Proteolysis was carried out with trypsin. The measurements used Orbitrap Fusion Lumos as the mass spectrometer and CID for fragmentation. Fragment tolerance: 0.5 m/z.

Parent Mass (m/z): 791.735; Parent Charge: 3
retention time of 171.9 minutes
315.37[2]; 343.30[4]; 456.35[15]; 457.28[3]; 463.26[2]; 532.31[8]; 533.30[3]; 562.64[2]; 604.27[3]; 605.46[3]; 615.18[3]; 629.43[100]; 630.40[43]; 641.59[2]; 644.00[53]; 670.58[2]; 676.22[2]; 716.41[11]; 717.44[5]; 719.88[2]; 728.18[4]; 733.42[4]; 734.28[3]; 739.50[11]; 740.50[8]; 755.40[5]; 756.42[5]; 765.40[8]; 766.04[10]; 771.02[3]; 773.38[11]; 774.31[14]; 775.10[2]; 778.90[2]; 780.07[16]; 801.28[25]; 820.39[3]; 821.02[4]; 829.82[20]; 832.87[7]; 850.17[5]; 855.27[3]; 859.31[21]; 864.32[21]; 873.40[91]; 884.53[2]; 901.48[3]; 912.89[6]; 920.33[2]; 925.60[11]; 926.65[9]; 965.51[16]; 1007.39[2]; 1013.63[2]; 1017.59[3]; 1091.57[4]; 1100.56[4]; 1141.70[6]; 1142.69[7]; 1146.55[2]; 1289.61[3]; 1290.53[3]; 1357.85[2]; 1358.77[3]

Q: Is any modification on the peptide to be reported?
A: Yes. To be listed: a TMT 6/10/11-plex tag on the N-terminus.

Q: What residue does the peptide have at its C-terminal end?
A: R (arginine).

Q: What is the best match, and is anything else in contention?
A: (+229.16)-LLPSVWSESEDGAGSPPPYR
Est. probability: 0.99

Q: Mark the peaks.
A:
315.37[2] [n/a]; 343.30[4] [b1]; 456.35[15] [b2]; 457.28[3] [b2 13C]; 463.26[2] [n/a]; 532.31[8] [y4]; 533.30[3] [y4 13C]; 562.64[2] [n/a]; 604.27[3] [n/a]; 605.46[3] [n/a]; 615.18[3] [n/a]; 629.43[100] [y5]; 630.40[43] [y5 13C]; 641.59[2] [n/a]; 644.00[53] [n/a]; 670.58[2] [n/a]; 676.22[2] [n/a]; 716.41[11] [y6]; 717.44[5] [y6 13C]; 719.88[2] [n/a]; 728.18[4] [n/a]; 733.42[4] [n/a]; 734.28[3] [n/a]; 739.50[11] [b5]; 740.50[8] [n/a]; 755.40[5] [y7-H2O]; 756.42[5] [n/a]; 765.40[8] [b12²⁺]; 766.04[10] [n/a]; 771.02[3] [n/a]; 773.38[11] [y7]; 774.31[14] [n/a]; 775.10[2] [n/a]; 778.90[2] [n/a]; 780.07[16] [n/a]; 801.28[25] [b13²⁺]; 820.39[3] [b14-H2O²⁺]; 821.02[4] [n/a]; 829.82[20] [b14²⁺]; 832.87[7] [n/a]; 850.17[5] [n/a]; 855.27[3] [n/a]; 859.31[21] [n/a]; 864.32[21] [n/a]; 873.40[91] [b15²⁺]; 884.53[2] [n/a]; 901.48[3] [y9]; 912.89[6] [n/a]; 920.33[2] [n/a]; 925.60[11] [b6]; 926.65[9] [n/a]; 965.51[16] [n/a]; 1007.39[2] [n/a]; 1013.63[2] [n/a]; 1017.59[3] [n/a]; 1091.57[4] [n/a]; 1100.56[4] [n/a]; 1141.70[6] [b8]; 1142.69[7] [n/a]; 1146.55[2] [n/a]; 1289.61[3] [n/a]; 1290.53[3] [n/a]; 1357.85[2] [b10]; 1358.77[3] [n/a]

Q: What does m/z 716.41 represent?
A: What appears at m/z 716.41 is y6, namely the last 6 residues (SPPPYR), charge 1+.

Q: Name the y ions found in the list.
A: y4, y5, y6, y7 and y9.